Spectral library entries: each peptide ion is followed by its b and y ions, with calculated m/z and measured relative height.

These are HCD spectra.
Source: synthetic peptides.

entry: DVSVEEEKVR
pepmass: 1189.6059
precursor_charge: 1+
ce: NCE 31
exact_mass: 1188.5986
masses: [175.119, 274.187, 302.135, 402.282, 530.246, 531.325, 659.288, 660.367, 788.331, 975.511, 1015.494, 1074.579]
heights: [310, 90, 40, 320, 80, 390, 70, 330, 80, 70, 370, 1000]
label: ["y1", "y2", "b3", "y3", "b5", "y4", "b6", "y5", "b7", "y8", "b9", "y9"]

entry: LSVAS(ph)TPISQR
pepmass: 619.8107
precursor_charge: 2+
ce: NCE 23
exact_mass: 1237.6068
masses: [175.119, 201.123, 300.192, 303.178, 371.229, 390.210, 470.218, 519.753, 563.269, 600.346, 701.394, 868.392, 939.430, 1038.498]
heights: [190, 280, 190, 90, 310, 400, 90, 660, 580, 1000, 280, 580, 620, 190]
label: ["y1", "b2", "b3", "y2", "b4", "y3", "y8²⁺", "y9²⁺", "y10²⁺", "y5", "y6", "y7", "y8", "y9"]

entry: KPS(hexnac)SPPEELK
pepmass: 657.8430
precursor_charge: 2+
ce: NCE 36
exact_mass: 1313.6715
masses: [147.113, 226.155, 260.197, 356.697, 389.239, 400.213, 615.335, 712.388, 799.420, 1055.489]
heights: [340, 220, 350, 30, 80, 90, 140, 1000, 370, 10]
label: ["y1", "b2", "y2", "y6²⁺", "y3", "y7²⁺", "y5", "y6", "y7", "b8"]

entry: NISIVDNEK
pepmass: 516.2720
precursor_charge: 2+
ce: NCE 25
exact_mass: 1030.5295
masses: [228.134, 315.166, 390.198, 459.251, 505.225, 604.294, 717.378, 804.410]
heights: [280, 30, 20, 20, 50, 160, 110, 1000]
label: ["b2", "b3", "y3", "y8²⁺", "y4", "y5", "y6", "y7"]

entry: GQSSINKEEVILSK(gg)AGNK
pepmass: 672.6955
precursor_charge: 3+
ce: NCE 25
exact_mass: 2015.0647
masses: [147.113, 186.087, 261.156, 273.119, 318.177, 359.696, 360.151, 389.214, 416.238, 422.712, 472.780, 487.233, 522.314, 536.767, 587.278, 593.309, 631.352, 649.851, 651.357, 693.367, 715.373, 718.384, 772.426, 814.436, 828.968, 831.468, 844.416, 849.955, 872.484, 916.000, 935.487, 944.552, 973.458, 1043.621, 1072.527, 1172.663, 1185.611, 1298.695, 1385.727]
heights: [60, 250, 50, 50, 120, 60, 10, 240, 240, 10, 180, 150, 40, 340, 20, 270, 250, 70, 10, 50, 30, 1000, 70, 90, 50, 820, 40, 30, 150, 600, 40, 300, 270, 50, 600, 30, 250, 40, 20]
label: ["y1", "b2", "y2", "b3", "y3", "y6²⁺", "b4", "y4", "y7²⁺", "b8²⁺", "y8²⁺", "b9²⁺", "y9²⁺", "b10²⁺", "b6", "b11²⁺", "y5", "b12²⁺", "y11²⁺", "b13²⁺", "b7", "y6", "y13²⁺", "b14²⁺", "y14²⁺", "y7", "b8", "b15²⁺", "y15²⁺", "y16²⁺", "b17²⁺", "y8", "b9", "y9", "b10", "y10", "b11", "b12", "b13"]

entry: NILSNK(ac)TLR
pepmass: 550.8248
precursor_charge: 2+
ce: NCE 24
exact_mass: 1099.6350
masses: [175.119, 228.134, 288.203, 341.218, 389.251, 428.250, 437.261, 493.803, 559.356, 673.399, 760.431, 873.515]
heights: [30, 670, 20, 130, 30, 40, 150, 20, 40, 110, 540, 1000]
label: ["y1", "b2", "y2", "b3", "y3", "b4", "y7²⁺", "y8²⁺", "y4", "y5", "y6", "y7"]